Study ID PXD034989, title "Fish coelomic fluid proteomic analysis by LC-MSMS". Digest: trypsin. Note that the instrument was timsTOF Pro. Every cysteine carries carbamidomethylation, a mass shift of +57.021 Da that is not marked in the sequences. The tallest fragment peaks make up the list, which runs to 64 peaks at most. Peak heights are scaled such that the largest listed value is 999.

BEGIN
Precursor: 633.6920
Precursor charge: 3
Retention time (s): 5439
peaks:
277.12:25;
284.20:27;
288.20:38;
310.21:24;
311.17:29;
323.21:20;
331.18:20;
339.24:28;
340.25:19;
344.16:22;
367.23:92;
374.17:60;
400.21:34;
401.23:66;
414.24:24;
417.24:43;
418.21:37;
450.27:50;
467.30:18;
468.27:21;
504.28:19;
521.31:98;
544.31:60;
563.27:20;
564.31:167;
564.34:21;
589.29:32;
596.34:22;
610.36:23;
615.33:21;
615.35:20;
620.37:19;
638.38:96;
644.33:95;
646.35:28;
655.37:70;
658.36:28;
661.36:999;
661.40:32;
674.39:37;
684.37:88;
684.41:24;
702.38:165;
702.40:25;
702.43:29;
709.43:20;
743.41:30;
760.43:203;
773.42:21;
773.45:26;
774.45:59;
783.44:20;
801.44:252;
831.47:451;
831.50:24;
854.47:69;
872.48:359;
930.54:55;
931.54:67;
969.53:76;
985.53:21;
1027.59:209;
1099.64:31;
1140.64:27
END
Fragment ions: y3 +ELR at 417.24; y4 +F at 564.31; y5 +P at 661.36; y5^2 at 331.18; y6 +V at 760.43; y7 +A at 831.47; y8 +V at 930.54; y9 +P at 1027.59; b5 at 544.31; b7 +SA at 702.38; b8 +V at 801.44; b9 +A at 872.48; b10 +P at 969.53; y3-NH3 at 400.21; y5-NH3 at 644.33; b7-H2O at 684.37; b8-H2O at 783.44; b9-H2O at 854.47; a8 at 773.45; internal VAPV at 367.23; internal PFE at 374.17
Candidate: YPVLASAVAPVAVPFELR (0.99)
Modified residues: none
Theoretical neutral mass: 1898.0666 Da
Mass error: -6.5 ppm
Intensity explained: 71%
Bonds covered: 10 of 17
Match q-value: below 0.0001
Precursor neutral mass: 1898.054 Da
Order taken from the database: Y1-A5, S6-A7, E16-R18